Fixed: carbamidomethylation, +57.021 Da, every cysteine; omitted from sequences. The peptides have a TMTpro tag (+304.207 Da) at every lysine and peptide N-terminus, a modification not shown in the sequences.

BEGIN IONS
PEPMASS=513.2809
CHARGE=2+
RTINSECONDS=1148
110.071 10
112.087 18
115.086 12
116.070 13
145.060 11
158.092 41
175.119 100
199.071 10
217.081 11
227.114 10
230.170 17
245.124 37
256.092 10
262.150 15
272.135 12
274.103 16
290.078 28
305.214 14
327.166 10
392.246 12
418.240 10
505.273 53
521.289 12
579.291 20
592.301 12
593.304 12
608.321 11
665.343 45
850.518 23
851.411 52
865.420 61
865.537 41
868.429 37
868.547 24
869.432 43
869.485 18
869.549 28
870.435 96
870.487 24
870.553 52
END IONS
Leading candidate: SESGVSR [99%]
Modifications: only the fixed ones
Elemental formula: C35[13C]7H73N11[15N]2O16
Precursor error: -0.1 ppm
Intensity explained: 37%
Backbone bonds with an ion: 6 of 6
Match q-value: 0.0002
Protein's organism: Mus musculus
Neutral mass: 1024.547 Da
Assigned peaks:
ion	m/z
y1+ +R	175.119
y2+ +S	262.150
y4+ +GV	418.240
y5+ +S	505.273
b1+ +S	392.246
b2+ +E	521.289
b3+ +S	608.321
b4+ +G	665.343
y1-NH3+	158.092
y2-NH3+	245.124
internal-ESG-H2O	256.092
internal-ESG	274.103
Imm-R-NH3	112.087
intact tag	305.214

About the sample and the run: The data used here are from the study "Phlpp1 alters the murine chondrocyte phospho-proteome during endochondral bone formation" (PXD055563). In terms of species, the sample is from Mus musculus. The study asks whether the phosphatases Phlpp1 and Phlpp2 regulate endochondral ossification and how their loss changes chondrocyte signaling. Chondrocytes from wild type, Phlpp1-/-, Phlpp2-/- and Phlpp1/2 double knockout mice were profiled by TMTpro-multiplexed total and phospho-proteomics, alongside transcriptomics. Recorded for this sample: material: chondrocytes; extract: total protein (unenriched); fraction: 12. The peptides come from proteins digested with trypsin. Instrument for these spectra: Orbitrap Fusion Lumos.